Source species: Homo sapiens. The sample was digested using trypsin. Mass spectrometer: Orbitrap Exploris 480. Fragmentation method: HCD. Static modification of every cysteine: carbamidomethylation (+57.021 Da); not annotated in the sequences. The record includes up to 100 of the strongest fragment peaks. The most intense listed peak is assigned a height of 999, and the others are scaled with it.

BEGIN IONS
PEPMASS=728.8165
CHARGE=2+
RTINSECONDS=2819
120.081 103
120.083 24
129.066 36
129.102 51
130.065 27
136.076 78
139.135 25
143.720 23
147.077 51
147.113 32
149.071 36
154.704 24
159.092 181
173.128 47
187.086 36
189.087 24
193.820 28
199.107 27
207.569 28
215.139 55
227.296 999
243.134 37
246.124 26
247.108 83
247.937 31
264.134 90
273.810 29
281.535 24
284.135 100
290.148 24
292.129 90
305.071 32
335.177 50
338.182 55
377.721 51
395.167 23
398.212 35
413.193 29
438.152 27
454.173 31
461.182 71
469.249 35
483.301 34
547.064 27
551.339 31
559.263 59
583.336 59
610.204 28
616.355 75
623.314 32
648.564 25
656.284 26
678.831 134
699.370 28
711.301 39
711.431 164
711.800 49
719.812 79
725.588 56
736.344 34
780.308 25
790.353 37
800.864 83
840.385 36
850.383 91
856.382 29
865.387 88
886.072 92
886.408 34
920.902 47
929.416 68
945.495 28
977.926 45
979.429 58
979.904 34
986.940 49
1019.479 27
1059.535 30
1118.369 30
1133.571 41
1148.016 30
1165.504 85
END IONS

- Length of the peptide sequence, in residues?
  10 residues long.

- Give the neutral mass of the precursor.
  First m/z − 1.00728, then × 2: 1455.618 Da.

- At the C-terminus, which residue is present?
  Glutamine, Q.

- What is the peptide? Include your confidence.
  - QYWEYQFQHQ, probability 0.99

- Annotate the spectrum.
  y(1) (147.077), y(2) (284.135), y(4) (559.263), y(6) (850.383), y(7) (979.429), y(8) (1165.504), b(2) (292.129), y(1)-H2O (129.066), y(3)-NH3 (395.167), b(3)-NH3 (461.182), a(2) (264.134), precursor-H2O++ (719.812), int. FQH (413.193), imm. F (120.081), imm. Y (136.076), imm. W (159.092)

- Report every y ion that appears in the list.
  y1, y2, y4, y6, y7 and y8.

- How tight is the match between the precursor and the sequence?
  By calculation the m/z is 728.8177, which means an error of -1.6 ppm.

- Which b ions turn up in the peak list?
  b2.